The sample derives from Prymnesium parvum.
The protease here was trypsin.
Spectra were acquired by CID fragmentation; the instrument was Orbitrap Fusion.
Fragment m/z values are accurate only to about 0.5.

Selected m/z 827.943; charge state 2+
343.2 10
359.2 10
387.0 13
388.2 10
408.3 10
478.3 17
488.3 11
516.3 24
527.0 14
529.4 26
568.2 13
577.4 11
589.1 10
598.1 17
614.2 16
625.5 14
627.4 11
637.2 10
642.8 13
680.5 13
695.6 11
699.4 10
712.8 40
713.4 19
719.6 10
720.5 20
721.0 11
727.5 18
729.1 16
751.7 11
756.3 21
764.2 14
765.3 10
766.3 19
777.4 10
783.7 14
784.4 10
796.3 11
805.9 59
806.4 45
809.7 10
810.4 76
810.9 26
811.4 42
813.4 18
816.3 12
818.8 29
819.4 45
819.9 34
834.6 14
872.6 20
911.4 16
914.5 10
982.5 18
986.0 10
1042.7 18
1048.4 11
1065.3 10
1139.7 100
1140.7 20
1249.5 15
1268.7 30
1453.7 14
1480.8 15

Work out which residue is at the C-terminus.
Arginine, written R.

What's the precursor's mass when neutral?
Taking the proton mass 1.00728 off the m/z and then multiplying by 2 gives 1653.871 Da.

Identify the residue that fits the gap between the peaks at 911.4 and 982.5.
The peaks are 71.1 apart, matching alanine (A) with residue mass 71.0.

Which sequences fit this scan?
TEREPAVQAANLSLR
How sure: firm, 99%
Alternative assignments: none close

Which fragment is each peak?
  1139.7 y11
  819.4 parent-H2O^2+
  712.8 y13^2+
  819.9 parent-NH3^2+
  1268.7 y12
  516.3 b4
  1140.7 y11 13C
  872.6 y8
  766.3 b7-NH3
  982.5 b9
  1042.7 y10
  911.4 b8
  1480.8 b14
  488.3 y4
  359.2 a3

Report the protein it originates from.
14 kDa phosphohistidine phosphatase (AB1Y20_016205, A0AB34IEP7), residues 57 to 71.